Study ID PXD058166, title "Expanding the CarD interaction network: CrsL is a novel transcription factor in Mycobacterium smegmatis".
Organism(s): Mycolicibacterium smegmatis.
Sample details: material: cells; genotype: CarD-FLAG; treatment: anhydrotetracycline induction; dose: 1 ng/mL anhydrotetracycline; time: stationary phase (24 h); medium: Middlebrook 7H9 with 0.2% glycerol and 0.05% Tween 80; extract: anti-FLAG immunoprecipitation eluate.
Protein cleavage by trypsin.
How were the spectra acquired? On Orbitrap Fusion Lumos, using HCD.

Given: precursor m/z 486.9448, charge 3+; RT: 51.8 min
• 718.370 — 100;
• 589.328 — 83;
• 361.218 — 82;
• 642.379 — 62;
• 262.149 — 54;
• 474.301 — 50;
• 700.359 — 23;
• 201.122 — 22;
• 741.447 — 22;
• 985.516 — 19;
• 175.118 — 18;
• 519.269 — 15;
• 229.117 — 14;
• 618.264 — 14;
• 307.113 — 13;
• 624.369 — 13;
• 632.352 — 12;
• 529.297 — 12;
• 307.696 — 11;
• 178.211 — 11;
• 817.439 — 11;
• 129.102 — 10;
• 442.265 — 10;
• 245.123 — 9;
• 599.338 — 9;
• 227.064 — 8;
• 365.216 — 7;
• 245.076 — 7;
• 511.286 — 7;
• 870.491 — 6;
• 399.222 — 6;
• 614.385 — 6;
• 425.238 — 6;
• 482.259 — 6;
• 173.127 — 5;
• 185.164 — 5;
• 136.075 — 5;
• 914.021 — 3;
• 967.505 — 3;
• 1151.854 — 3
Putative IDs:
1. TVLSVGK(+57.02)QDLVSR, 30%
2. (+57.02)-TVLSVGKQDLVSR, 5%
Ion assignments (best match):
• 718.370 — 100 none;
• 589.328 — 83 y5;
• 361.218 — 82 y3;
• 642.379 — 62 none;
• 262.149 — 54 y2;
• 474.301 — 50 y4;
• 700.359 — 23 y6-NH3;
• 201.122 — 22 b2;
• 741.447 — 22 none;
• 985.516 — 19 b9;
• 175.118 — 18 y1;
• 519.269 — 15 none;
• 229.117 — 14 int(DL);
• 618.264 — 14 none;
• 307.113 — 13 none;
• 624.369 — 13 none;
• 632.352 — 12 none;
• 529.297 — 12 none;
• 307.696 — 11 none;
• 178.211 — 11 none;
• 817.439 — 11 none;
• 129.102 — 10 none;
• 442.265 — 10 none;
• 245.123 — 9 y2-NH3;
• 599.338 — 9 b11^2;
• 227.064 — 8 none;
• 365.216 — 7 none;
• 245.076 — 7 none;
• 511.286 — 7 none;
• 870.491 — 6 b8;
• 399.222 — 6 none;
• 614.385 — 6 none;
• 425.238 — 6 none;
• 482.259 — 6 none;
• 173.127 — 5 a2;
• 185.164 — 5 none;
• 136.075 — 5 none;
• 914.021 — 3 none;
• 967.505 — 3 b9-H2O;
• 1151.854 — 3 none